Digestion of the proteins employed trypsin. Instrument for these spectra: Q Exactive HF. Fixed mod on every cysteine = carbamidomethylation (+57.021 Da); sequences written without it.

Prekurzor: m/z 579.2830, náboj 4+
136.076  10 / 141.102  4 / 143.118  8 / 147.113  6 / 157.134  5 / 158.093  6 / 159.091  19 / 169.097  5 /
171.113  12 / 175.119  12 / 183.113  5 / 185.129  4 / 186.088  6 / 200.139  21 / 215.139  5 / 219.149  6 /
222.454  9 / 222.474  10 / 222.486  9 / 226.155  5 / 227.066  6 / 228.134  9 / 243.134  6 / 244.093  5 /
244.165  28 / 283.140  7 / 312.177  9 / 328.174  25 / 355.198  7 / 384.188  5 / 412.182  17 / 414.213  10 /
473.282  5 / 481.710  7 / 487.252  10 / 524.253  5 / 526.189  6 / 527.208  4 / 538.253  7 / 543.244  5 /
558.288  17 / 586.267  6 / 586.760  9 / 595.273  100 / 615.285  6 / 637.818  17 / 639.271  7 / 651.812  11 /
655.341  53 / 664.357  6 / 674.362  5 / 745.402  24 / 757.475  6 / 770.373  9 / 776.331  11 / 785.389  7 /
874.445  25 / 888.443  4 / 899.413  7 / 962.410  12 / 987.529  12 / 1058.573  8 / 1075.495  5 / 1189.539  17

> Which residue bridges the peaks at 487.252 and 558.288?
They sit 71.036 apart, and that matches alanine (A) (residue mass 71.037).

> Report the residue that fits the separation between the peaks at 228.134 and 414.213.
The step is 186.079; tryptophan (W) has residue mass 186.079 and matches it.

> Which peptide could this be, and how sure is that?
NLWHLSHEGDILEDPANEPK
Conf.: 0.99
Not ruled out: n/a

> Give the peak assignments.
  147.11 y1
  244.17 y2
  487.25 y4
  558.29 y5
  655.34 y6
  328.17 y6++
  770.37 y7
  899.41 y8
  228.13 b2
  414.21 b3
  664.36 b5
  888.44 b7
  1189.54 b10
  595.27 b10++
  651.81 b11++
  226.16 y2-H2O
  355.20 y3-H2O
  586.27 b10-H2O++
  586.76 b10-NH3++
  1075.50 b19-H2O++
  200.14 a2
  141.10 int PA-CO
  158.09 int AN-CO
  169.10 int PA
  186.09 int AN
  215.14 int LE-CO
  243.13 int LE
  244.09 int NE
  283.14 int PAN
  412.18 int PANE
  159.09 Imm-W

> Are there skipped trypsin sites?
No.

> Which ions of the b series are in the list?
b2, b3, b5, b7, b10 and b11.

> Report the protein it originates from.
argininosuccinate synthase (KK1_011530, A0A151TE43), residues 218 to 237.

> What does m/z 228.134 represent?
Peak m/z 228.134 -> b2: the first 2 residues (NL), charge 1+.